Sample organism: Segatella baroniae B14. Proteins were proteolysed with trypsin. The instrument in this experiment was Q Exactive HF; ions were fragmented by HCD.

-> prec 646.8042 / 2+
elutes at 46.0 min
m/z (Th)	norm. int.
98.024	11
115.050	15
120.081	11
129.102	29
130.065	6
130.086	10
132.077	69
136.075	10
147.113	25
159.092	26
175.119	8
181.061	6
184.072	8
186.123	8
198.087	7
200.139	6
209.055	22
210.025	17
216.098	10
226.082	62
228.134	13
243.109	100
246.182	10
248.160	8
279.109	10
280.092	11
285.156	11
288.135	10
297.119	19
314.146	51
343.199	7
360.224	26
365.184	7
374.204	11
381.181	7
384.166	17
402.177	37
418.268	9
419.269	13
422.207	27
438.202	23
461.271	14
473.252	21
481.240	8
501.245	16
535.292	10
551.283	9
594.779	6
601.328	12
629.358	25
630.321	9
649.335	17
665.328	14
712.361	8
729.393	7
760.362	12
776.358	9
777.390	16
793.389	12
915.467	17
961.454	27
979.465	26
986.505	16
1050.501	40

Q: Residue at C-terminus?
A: Lysine (K)

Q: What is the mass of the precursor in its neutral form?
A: The neutral mass is 1291.594 Da, from (m/z − 1.00728) × 2.

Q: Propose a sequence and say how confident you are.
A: NQAWQNIGSM[+15.9949]K (98%)

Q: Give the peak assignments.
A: y1 at 147.113, y3 at 381.181, y4 at 438.202, y5 at 551.283, y6 at 665.328, y7 at 793.389, y8 at 979.465, y9 at 1050.501, b2 at 243.109, b3 at 314.146, y1-H2O at 129.102, y1-NH3 at 130.086, y4-CH4SO at 374.204, y6-CH4SO at 601.328, y7-CH4SO at 729.393, y7-NH3 at 776.358, y8-CH4SO at 915.467, y8-H2O at 961.454, y9-CH4SO at 986.505, b2-NH3 at 226.082, b3-NH3 at 297.119, int. NI-CO at 200.139, int. NI at 228.134, int. NIG at 285.156, immonium W at 159.092

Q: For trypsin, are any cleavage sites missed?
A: No site was missed.

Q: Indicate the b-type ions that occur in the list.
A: b2 and b3.